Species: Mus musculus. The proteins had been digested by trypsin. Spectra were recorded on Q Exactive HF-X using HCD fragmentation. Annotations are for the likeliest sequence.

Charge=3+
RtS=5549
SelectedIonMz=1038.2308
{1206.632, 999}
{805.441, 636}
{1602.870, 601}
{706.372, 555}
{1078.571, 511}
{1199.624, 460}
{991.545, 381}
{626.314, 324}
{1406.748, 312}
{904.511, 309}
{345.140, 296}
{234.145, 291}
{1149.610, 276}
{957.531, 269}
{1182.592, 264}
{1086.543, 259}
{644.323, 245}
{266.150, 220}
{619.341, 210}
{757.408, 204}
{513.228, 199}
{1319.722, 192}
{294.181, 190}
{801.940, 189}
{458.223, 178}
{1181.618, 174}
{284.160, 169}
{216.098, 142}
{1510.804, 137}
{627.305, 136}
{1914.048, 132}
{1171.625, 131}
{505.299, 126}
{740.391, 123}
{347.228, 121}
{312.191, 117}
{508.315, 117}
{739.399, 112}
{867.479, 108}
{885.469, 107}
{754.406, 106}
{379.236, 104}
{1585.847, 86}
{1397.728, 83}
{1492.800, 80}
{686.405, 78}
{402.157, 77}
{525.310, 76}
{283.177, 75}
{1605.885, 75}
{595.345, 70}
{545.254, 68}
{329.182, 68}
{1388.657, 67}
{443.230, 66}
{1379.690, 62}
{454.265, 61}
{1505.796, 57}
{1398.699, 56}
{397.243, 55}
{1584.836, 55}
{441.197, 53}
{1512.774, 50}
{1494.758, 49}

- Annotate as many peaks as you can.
  m/z 216.098: b2
m/z 234.145: y2
m/z 266.150: int PVS-H2O
m/z 284.160: int PVS
m/z 294.181: int IPT-H2O
m/z 312.191: int IPT
m/z 329.182: int IQS
m/z 345.140: b3
m/z 347.228: y3
m/z 397.243: int LPVS
m/z 441.197: b4-NH3
m/z 454.265: int PVSLG
m/z 458.223: b4
m/z 505.299: y5
m/z 508.315: int PTLPV
m/z 545.254: b5
m/z 595.345: int PTLPVS
m/z 619.341: y6
m/z 626.314: b6-H2O
m/z 627.305: b6-NH3
m/z 644.323: b6
m/z 706.372: y7
m/z 739.399: b7-H2O
m/z 757.408: b7
m/z 801.940: y17 2+
m/z 805.441: y8
m/z 885.469: b8
m/z 904.511: y9
m/z 957.531: y20 2+
m/z 991.545: y10
m/z 1078.571: y11
m/z 1086.543: b11
m/z 1149.610: y12
m/z 1171.625: a12
m/z 1181.618: b12-H2O
m/z 1182.592: b12-NH3
m/z 1199.624: b12
m/z 1206.632: y13
m/z 1319.722: y14
m/z 1397.728: b14
m/z 1406.748: y15
m/z 1492.800: b15-H2O
m/z 1510.804: b15
m/z 1585.847: y17-NH3
m/z 1602.870: y17
m/z 1914.048: y20

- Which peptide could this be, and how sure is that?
  - TNEISVIQSGGIPTLPVSLGASSVVSNGTISK - 99%

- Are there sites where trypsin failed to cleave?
  None were missed.

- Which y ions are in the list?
  y2, y3, y5, y6, y7, y8, y9, y10, y11, y12, y13, y14, y15, y17 and y20.

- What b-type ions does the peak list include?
  b2, b3, b4, b5, b6, b7, b8, b11, b12, b14 and b15.